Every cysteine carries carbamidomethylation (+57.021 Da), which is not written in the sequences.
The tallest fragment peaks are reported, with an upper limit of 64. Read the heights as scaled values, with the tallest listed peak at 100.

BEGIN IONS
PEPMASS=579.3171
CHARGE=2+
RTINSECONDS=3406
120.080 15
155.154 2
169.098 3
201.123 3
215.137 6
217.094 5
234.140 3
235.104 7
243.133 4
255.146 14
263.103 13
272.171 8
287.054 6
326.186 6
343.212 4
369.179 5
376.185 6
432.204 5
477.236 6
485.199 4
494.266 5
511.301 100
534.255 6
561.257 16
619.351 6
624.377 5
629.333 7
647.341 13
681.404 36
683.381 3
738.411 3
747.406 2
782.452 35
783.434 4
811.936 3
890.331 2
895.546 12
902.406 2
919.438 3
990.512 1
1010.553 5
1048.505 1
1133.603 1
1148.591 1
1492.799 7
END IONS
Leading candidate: FDLTGIPAAPR
Posterior probability: 75%
Other contenders: FDLTGIAPAPR (20%)
The evidence is split between these peptides.
Precursor neutral mass: 1156.620 Da
Identified fragments (first sequence): 120.08 F immonium | 169.10 int. PA | 235.10 a2 | 255.15 y2-NH3 | 263.10 b2 | 272.17 y2 | 326.19 y3-NH3 | 343.21 y3 | 376.19 b3 | 477.24 b4 | 494.27 y5-NH3 | 511.30 y5 | 534.26 b5 | 624.38 y6 | 629.33 b6-H2O | 647.34 b6 | 681.40 y7 | 782.45 y8 | 895.55 y9 | 1010.55 y10

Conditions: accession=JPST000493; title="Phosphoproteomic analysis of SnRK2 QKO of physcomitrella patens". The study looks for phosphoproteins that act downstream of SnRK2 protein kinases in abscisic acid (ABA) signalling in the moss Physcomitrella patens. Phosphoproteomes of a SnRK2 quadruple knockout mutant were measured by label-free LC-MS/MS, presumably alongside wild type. Sample conditions: organism: Physcomitrella patens. Protein cleavage by trypsin. MS instrument: TripleTOF 5600.